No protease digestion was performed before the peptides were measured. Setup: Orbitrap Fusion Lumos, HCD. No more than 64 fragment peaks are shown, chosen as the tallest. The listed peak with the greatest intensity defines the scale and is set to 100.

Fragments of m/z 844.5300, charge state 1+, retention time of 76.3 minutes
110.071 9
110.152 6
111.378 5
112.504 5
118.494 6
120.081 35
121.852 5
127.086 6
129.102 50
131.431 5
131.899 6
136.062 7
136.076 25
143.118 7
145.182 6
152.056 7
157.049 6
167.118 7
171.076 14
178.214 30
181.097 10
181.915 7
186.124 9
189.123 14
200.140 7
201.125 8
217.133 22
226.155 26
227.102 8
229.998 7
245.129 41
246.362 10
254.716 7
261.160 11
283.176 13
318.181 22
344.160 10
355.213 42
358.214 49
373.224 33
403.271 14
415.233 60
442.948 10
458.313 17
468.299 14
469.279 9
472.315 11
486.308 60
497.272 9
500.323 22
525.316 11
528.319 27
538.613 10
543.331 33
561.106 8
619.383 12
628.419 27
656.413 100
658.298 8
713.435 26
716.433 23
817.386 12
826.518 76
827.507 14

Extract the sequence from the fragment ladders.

Taking the precursor at m/z 844.5300 with its charge of 1+, we get a neutral mass of 843.523 Da.

y ladder (C-terminus first), start = water + proton (19.018):
y2 189.123: +170.105 = a gap that may be A + V, or G + L/I (this step gives no order)
y 472.315: +283.192 = a stretch that the mass alone does not identify
y 619.383: +147.068 = F
y 716.433: +97.050 = P
From the final y ion to the full peptide (MH+): 128.10 = K

Beginning at a proton (1.007), read the b ions from the N-terminus:
b2 226.155: +225.148 = a gap that may be K + P (this step gives no order)
b3 373.224: +147.069 = F
b4 486.308: +113.084 = L/I
b5 543.331: +57.023 = G
b6 656.413: +113.082 = L/I
b7 713.435: +57.022 = G
Step from the final b ion to the whole peptide (MH+ - H2O): 113.08 = L/I

Peptide matched to the spectrum: KPFLGIGL, computed mass 843.522 Da. The steps do not tell L from I, so the letters chosen there are not shown by the ladders.

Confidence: 95%
Interpreted peaks: 120.081 imm. F; 189.123 y2; 217.133 int. PF-CO; 226.155 b2; 245.129 int. PF; 261.160 int. FL; 318.181 int. FLG; 358.214 int. PFL; 373.224 b3; 415.233 int. PFLG; 458.313 a4; 468.299 b4-H2O; 469.279 b4-NH3; 472.315 y5; 486.308 b4; 525.316 b5-H2O; 528.319 int. PFLGI; 543.331 b5; 619.383 y6; 628.419 a6; 656.413 b6; 713.435 b7; 716.433 y7; 826.518 precursor-H2O; 827.507 precursor-NH3